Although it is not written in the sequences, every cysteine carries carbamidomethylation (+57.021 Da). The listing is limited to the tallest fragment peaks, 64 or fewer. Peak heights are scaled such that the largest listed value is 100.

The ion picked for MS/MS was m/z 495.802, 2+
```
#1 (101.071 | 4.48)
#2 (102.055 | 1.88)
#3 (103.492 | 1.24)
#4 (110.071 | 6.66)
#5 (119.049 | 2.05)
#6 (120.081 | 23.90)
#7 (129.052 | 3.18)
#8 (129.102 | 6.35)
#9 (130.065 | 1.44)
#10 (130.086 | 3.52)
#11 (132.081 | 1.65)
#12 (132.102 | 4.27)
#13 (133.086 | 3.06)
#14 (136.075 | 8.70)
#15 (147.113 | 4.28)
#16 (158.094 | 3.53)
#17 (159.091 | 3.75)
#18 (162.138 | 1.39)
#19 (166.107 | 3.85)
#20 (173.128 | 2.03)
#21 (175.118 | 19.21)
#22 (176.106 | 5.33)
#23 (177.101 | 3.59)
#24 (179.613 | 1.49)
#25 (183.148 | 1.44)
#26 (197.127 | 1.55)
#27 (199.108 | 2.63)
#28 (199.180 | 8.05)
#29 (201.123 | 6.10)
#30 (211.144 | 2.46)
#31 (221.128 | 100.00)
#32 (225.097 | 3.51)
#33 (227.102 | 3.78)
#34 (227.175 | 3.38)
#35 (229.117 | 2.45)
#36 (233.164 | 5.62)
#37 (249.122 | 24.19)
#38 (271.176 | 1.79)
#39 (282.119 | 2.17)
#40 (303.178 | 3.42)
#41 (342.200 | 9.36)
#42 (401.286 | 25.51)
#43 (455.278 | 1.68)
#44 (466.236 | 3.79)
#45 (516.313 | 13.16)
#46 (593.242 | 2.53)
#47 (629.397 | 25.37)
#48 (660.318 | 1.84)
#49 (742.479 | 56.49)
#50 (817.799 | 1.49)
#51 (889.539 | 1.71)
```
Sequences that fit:
* TFLLDLLR, 99%
Molecular formula: C47H79N11O12; Intensity explained: 74%; From protein: Transcription initiation factor TFIID subunit 2 (DASC09_033190, A0AAV5QMM6); Protein positions: 944-951; Neutral mass: 989.589 Da; Order not fixed by the main ion series: none
Explained peaks: 120.081 (imm. F), 158.094 (y1-17), 175.118 (y1), 199.180 (int LL-28), 201.123 (int LD-28), 221.128 (a2), 227.175 (int LL), 229.117 (int LD), 249.122 (b2), 271.176 (y2-17), 342.200 (int LLD), 401.286 (y3), 516.313 (y4), 629.397 (y5), 742.479 (y6), 889.539 (y7)

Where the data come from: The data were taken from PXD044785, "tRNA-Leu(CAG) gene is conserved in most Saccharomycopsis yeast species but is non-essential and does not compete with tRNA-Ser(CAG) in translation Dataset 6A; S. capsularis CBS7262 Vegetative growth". The sample under study is from Saccharomycopsis capsularis. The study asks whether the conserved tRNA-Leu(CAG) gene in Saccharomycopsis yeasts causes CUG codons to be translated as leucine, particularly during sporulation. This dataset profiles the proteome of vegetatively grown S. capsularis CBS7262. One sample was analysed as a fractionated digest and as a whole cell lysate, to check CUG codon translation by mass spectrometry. Sample conditions: strain: CBS7262; material: cells; time: vegetative growth, 3 days; medium: YPD agar. Proteins were proteolysed with trypsin. MS/MS acquired on Q Exactive. Fragments with a clear isotope pattern were recalculated as singly charged ions.